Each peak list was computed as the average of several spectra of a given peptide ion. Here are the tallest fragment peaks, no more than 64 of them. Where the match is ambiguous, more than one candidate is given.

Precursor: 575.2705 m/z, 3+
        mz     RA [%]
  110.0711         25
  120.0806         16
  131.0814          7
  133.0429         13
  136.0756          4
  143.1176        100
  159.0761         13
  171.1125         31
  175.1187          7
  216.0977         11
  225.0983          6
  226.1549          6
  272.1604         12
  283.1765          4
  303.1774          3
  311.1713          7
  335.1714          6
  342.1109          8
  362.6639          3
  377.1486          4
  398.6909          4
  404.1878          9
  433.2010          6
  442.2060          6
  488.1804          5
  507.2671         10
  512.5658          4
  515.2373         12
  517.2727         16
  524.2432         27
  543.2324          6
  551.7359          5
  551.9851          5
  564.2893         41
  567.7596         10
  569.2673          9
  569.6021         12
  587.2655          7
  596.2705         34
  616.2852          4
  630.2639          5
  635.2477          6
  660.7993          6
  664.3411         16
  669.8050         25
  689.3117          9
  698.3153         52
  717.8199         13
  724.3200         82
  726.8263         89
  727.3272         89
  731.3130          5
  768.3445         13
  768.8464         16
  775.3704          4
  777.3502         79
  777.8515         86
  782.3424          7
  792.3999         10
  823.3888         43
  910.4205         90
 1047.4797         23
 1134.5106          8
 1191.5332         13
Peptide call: GLTGGFGSHSVC(cam)GGFRAG (99%)
Mods: carbamidomethylation on C12
Elemental formula: C73H110N24O23S
Calculated mass: 1722.7896 Da
Order taken from the database: G1-L2, G14-F15, R16-G18
Peak annotations:
303.1774: y(3)
507.2671: y(5)
564.2893: y(6)
724.3200: y(7)
362.6639: y(7) 2+
823.3888: y(8)
910.4205: y(9)
1047.4797: y(10)
524.2432: y(10) 2+
1134.5106: y(11)
567.7596: y(11) 2+
1191.5332: y(12)
596.2705: y(12) 2+
669.8050: y(13) 2+
698.3153: y(14) 2+
726.8263: y(15) 2+
777.3502: y(16) 2+
171.1125: b(2)
272.1604: b(3)
515.2373: y(10)-H2O 2+
587.2655: y(12)-H2O 2+
660.7993: y(13)-H2O 2+
689.3117: y(14)-H2O 2+
717.8199: y(15)-H2O 2+
768.3445: y(16)-H2O 2+
311.1713: b(4)-H2O
398.6909: b(9)-H2O 2+
442.2060: b(10)-H2O 2+
143.1176: a(2)
569.2673: precursor-H2O 3+
131.0814: internal-TG-CO
159.0761: internal-TG
216.0977: internal-TGG
225.0983: internal-SH
110.0711: Imm-H
120.0806: Imm-F
133.0429: Imm-C(cam)
569.6021: precursor-H2O 3+ 13C
727.3272: y(15) 2+ 13C
768.8464: y(16)-H2O 2+ 13C
777.8515: y(16) 2+ 13C

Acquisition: This one is from Homo sapiens. The spectra were recorded with HCD fragmentation.